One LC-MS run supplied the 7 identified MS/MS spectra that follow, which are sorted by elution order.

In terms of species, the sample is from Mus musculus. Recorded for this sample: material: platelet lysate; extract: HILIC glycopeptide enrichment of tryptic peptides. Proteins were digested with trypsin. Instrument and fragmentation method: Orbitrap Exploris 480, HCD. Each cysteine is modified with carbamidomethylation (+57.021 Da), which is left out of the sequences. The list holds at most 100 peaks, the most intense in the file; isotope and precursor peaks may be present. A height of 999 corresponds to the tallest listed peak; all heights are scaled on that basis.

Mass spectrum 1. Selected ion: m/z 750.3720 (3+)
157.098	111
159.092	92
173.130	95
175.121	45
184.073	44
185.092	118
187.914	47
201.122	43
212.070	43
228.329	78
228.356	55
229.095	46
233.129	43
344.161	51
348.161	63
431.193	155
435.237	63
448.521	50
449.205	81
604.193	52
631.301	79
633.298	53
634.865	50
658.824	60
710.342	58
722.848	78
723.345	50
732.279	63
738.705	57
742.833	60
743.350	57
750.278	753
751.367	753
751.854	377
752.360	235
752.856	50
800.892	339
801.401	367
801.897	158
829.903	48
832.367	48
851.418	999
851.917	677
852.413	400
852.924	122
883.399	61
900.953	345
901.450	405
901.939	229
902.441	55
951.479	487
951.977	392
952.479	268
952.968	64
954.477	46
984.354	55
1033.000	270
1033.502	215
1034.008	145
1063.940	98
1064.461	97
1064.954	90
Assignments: 175.12 [y1 +R]; 658.82 [y12++]; 722.85 [y13++ +Q]; 800.89 [y15++ +VG]; 851.42 [y16++ +T]; 900.95 [y17++ +V]; 951.48 [y18++ +T]; 1033.00 [y19++ +Y]; 185.09 [b2 +SP]; 348.16 [b3 +Y]; 449.21 [b4 +T]; 954.48 [y9-NH3]; 742.83 [y14-NH3++]; 431.19 [b4-H2O]; 631.30 [b6-H2O]; 157.10 [a2]; 173.13 [int TV-CO]; 201.12 [int TV]; 723.35 [y13++ M+1]; 851.92 [y16++ M+1]; 852.41 [y16++ M+2]; 901.45 [y17++ M+1]; 951.98 [y18++ M+1]; 952.48 [y18++ M+2]; 1033.50 [y19++ M+1]; 1034.01 [y19++ M+2]
Peptide: SPYTVTVGQACNPAACRAIGR
Estimated confidence: fairly high
Calculated monoisotopic mass: 2248.0841 Da
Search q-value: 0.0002
Stretches of unproven order: S1-P2, V7-G8, A10-G20

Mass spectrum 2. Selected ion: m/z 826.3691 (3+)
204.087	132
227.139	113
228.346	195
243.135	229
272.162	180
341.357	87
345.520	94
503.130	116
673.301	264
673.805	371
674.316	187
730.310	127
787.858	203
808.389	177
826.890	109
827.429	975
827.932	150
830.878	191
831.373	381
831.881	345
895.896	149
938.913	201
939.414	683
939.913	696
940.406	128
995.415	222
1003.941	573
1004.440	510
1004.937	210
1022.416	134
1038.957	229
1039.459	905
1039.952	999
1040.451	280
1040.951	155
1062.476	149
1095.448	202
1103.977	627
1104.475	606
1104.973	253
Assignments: 808.39 [y7]; 673.30 [y12++]; 830.88 [y15++ +SLD]; 938.91 [y17++ +SE]; 1038.96 [y19++ +AE]; 272.16 [b3 +SAL]; 673.81 [y12++ M+1]; 831.37 [y15++ M+1]; 831.88 [y15++ M+2]
Peptide: SALEAESESLDSYTADSDSTSRR
Estimated confidence: fairly high
Calculated monoisotopic mass: 2476.0837 Da
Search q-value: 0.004
Stretches of unproven order: S1-L3, A5-E6, S7-E8, S9-D11, S12-D16, S17-R23

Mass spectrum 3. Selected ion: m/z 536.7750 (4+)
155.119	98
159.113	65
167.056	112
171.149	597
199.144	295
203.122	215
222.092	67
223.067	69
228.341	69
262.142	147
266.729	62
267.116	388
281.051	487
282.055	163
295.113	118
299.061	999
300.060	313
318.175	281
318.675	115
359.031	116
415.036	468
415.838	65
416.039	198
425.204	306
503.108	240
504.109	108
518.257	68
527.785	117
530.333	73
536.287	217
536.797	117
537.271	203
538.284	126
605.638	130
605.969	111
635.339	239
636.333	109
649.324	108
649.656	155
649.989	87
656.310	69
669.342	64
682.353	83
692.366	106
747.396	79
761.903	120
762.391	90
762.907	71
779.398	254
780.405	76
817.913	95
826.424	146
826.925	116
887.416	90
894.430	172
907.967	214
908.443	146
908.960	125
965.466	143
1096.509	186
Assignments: 262.14 [y2 +DK]; 425.20 [y3 +Y]; 635.34 [y5 +PI]; 318.18 [y5++]; 692.37 [y6 +G]; 779.40 [y7 +S]; 894.43 [y8 +D]; 965.47 [y9 +A]; 1096.51 [y10 +M]; 669.34 [y12++ +KI]; 761.90 [y14++ +GK]; 826.42 [y15++ +E]; 907.97 [y16++ +Y]; 605.64 [y16+++]; 649.32 [y17+++ +M]; 682.35 [y18+++ +V]; 199.14 [b2 +VV]; 817.91 [y15-NH3++]; 171.15 [a2]; 267.12 [int MY-CO]; 295.11 [int MY]; 318.68 [y5++ M+1]; 605.97 [y16+++ M+1]; 649.66 [y17+++ M+1]; 649.99 [y17+++ M+2]; 780.41 [y7 M+1]; 826.93 [y15++ M+1]
Peptide: VVMYEGKKIMADSGPIYDK
Estimated confidence: high
Calculated monoisotopic mass: 2143.0693 Da
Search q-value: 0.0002
Stretches of unproven order: G6-K7, K8-I9, P15-I16, D18-K19

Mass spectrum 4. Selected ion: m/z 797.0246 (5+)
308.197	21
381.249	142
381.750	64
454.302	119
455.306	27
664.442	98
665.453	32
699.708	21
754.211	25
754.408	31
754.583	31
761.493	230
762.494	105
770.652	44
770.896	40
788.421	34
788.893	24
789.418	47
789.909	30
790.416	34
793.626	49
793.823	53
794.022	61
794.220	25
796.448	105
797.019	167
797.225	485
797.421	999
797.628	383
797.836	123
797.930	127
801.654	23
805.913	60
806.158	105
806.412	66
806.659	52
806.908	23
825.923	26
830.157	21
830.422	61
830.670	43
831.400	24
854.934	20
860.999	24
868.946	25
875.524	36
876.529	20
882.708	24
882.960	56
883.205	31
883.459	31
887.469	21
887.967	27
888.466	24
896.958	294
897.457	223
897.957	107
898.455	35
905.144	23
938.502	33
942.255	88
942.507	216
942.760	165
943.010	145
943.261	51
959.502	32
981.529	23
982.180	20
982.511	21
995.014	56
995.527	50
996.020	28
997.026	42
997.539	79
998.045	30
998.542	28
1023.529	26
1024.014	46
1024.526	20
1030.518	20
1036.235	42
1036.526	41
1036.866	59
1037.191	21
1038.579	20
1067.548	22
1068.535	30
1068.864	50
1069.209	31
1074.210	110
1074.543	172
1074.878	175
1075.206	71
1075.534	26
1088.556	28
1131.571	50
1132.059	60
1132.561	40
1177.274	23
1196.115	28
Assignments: 454.30 [y4]; 664.44 [y6 +PL]; 761.49 [y7 +P]; 381.25 [y7++]; 875.52 [y8 +N]; 1038.58 [y9 +Y]; 997.03 [y19++]; 896.96 [b17++]; 995.01 [b19++ +PV]; 1023.53 [b20++ +G]; 1131.57 [b22++ +SE]; 1074.21 [b31+++]; 887.97 [b17-H2O++]; 793.63 [parent-NH3^5]; 797.02 [parent^5]; 308.20 [int PPL]; 381.75 [y7++ M+1]; 455.31 [y4 M+1]; 762.49 [y7 M+1]; 793.82 [parent-NH3^5 M+1]; 794.02 [parent-NH3^5 M+2]; 794.22 [parent-NH3^5 M+3]; 797.23 [parent^5 M+1]; 797.42 [parent^5 M+2]; 797.63 [parent^5 M+3]; 876.53 [y8 M+1]; 888.47 [b17-H2O++ M+1]; 897.46 [b17++ M+1]; 897.96 [b17++ M+2]; 898.46 [b17++ M+3]; 1074.54 [b31+++ M+1]; 1074.88 [b31+++ M+2]; 1075.21 [b31+++ M+3]
Peptide: SQPPRVPQASPRPYSSGPVGSEKPPKGSSYNPPLPPLK
Estimated confidence: fairly high
Calculated monoisotopic mass: 3980.0908 Da
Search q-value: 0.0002
Stretches of unproven order: S1-G17, P18-V19, S21-E22, K23-S29, P33-L34, P35-K38

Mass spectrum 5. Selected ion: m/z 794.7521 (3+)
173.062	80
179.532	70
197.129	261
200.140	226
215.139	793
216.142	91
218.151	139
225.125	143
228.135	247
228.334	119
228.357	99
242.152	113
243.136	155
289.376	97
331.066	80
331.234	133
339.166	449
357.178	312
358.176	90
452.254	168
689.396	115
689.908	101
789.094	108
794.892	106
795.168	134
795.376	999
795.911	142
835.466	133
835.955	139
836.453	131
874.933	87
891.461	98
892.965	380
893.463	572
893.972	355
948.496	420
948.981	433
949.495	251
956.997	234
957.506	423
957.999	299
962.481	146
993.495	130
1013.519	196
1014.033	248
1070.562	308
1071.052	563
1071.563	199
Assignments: 218.15 [y2 +AK]; 331.23 [y3 +I]; 689.40 [y12++]; 835.47 [y14++ +YE]; 892.97 [y15++ +D]; 957.00 [y16++ +Q]; 1070.56 [y18++ +NL]; 243.14 [b2 +EI]; 357.18 [b3 +N]; 200.14 [y2-H2O]; 948.50 [y16-NH3++]; 225.13 [b2-H2O]; 339.17 [b3-H2O]; 452.25 [b4-H2O]; 215.14 [a2]; 228.14 [int IN]; 242.15 [int LQ]; 216.14 [a2 M+1]; 893.46 [y15++ M+1]; 893.97 [y15++ M+2]; 957.51 [y16++ M+1]
Peptide: EINLQDYEGHQKQLQQVIAK
Estimated confidence: fairly high
Calculated monoisotopic mass: 2381.2339 Da
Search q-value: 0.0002
Stretches of unproven order: E1-I2, Y7-E8, G9-V17, A19-K20

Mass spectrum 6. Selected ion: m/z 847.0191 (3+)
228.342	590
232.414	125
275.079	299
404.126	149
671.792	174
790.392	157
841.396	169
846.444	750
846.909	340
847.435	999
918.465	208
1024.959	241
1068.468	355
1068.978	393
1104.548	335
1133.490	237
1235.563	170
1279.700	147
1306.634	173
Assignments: 918.47 [y7]; 1104.55 [y8 +W]; 1306.63 [y10 +AM]; 1024.96 [y17++]; 1068.47 [y18++ +S]; 275.08 [b2 +NC]; 404.13 [b3 +E]; 1068.98 [y18++ M+1]
Peptide: NCESSSGDMHQAMWEQCQLLK
Estimated confidence: fairly high
Calculated monoisotopic mass: 2538.0396 Da
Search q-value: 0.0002
Stretches of unproven order: N1-C2, S5-Q11, A12-M13, E15-K21

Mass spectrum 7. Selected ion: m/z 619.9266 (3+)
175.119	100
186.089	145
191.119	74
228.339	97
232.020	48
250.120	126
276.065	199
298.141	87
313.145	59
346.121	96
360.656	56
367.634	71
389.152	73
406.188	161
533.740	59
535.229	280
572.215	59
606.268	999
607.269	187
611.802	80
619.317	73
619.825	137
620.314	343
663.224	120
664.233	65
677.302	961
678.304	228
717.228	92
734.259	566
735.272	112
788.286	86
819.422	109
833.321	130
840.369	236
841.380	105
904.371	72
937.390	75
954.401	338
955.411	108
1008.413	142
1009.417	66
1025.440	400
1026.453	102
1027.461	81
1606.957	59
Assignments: 175.12 [y1 +R]; 406.19 [y3 +CA]; 535.23 [y4 +E]; 606.27 [y5 +A]; 677.30 [y6 +A]; 840.37 [y7 +Y]; 954.40 [y8 +N]; 1025.44 [y9 +A]; 276.07 [b2 +DC]; 389.15 [b3 +L]; 663.22 [b5 +CN]; 734.26 [b6 +A]; 833.32 [b7 +V]; 904.37 [b8 +A]; 937.39 [y8-NH3]; 1008.41 [y9-NH3]; 717.23 [b6-NH3]; 186.09 [int NA]; 346.12 [int CNA]; 607.27 [y5 M+1]; 664.23 [b5 M+1]; 678.30 [y6 M+1]; 841.38 [y7 M+1]; 955.41 [y8 M+1]; 1009.42 [y9-NH3 M+1]
Peptide: DCLCNAVANYAAECAR
Estimated confidence: high
Calculated monoisotopic mass: 1856.7604 Da
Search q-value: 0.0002
Stretches of unproven order: D1-C2, C4-N5, C14-A15